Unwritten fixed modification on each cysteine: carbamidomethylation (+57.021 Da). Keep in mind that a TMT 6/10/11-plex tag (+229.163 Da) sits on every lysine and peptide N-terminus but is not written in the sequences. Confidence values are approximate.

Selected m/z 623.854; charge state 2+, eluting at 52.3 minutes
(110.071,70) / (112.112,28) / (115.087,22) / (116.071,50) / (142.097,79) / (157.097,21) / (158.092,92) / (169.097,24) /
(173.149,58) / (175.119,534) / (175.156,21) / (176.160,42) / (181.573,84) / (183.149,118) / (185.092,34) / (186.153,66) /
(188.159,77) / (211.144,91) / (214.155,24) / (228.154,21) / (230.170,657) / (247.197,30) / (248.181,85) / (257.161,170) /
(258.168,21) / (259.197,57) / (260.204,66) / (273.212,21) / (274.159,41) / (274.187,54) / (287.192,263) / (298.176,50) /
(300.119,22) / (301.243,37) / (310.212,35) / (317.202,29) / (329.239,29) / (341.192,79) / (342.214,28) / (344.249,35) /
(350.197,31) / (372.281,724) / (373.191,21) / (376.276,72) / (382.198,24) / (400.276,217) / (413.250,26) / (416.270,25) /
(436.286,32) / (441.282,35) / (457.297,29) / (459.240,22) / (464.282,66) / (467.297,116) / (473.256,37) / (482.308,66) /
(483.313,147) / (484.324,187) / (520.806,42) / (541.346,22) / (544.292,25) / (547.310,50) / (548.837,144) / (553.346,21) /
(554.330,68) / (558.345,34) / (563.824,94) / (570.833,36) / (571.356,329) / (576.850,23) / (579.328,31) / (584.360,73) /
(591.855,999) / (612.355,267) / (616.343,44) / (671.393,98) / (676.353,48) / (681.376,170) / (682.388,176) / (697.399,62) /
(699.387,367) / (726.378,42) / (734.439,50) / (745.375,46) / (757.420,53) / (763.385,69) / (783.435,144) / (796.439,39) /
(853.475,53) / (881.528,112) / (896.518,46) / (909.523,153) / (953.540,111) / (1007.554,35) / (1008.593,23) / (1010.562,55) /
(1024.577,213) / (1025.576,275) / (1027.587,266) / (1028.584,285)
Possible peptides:
#1 GIM(ox)ESPIVR | secure
Modified residues: oxidation on M3 | Elemental formula: C51[13C]4H96N13[15N]O16S | Monoisotopic mass: 1245.6954 Da | Measured neutral mass: 1245.693 Da | Order not fixed by the main ion series: P6-I7
Peak assignments:
| m/z | ion |
|---|---|
| 175.119 | y_1 |
| 274.187 | y_2 |
| 484.324 | y_4 |
| 571.356 | y_5 |
| 287.192 | b_1 |
| 400.276 | b_2 |
| 547.310 | b_3 |
| 676.353 | b_4 |
| 763.385 | b_5 |
| 158.092 | y_1-NH3 |
| 257.161 | y_2-NH3 |
| 467.297 | y_4-NH3 |
| 553.346 | y_5-H2O |
| 554.330 | y_5-NH3 |
| 682.388 | y_6-H2O |
| 783.435 | y_7-CH4SO |
| 896.518 | y_8-CH4SO |
| 483.313 | b_3-CH4SO |
| 612.355 | b_4-CH4SO |
| 699.387 | b_5-CH4SO |
| 745.375 | b_5-H2O |
| 796.439 | b_6-CH4SO |
| 909.523 | b_7-CH4SO |
| 1008.593 | b_8-CH4SO |
| 259.197 | a_1 |
| 372.281 | a_2 |
| 591.855 | p-CH4SO^2 |
| 298.176 | int. SPI |
| 310.212 | int. PIV |
| 230.170 | cleaved tag |

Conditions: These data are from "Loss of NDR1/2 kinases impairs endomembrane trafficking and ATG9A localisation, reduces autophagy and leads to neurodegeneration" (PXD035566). Species: Mus musculus. Recorded for this sample: strain: C57BL/6J background; material: hippocampus; time: postnatal day 20; extract: total proteome (phospho-enrichment flow-through), high-pH reversed-phase fraction; tmt mix: 5 control and 5 Ndr1/2 double knockout hippocampi; fraction: high-pH fraction 4. Digestion was done with trypsin. Mass spectrometer Orbitrap Eclipse, fragmentation HCD.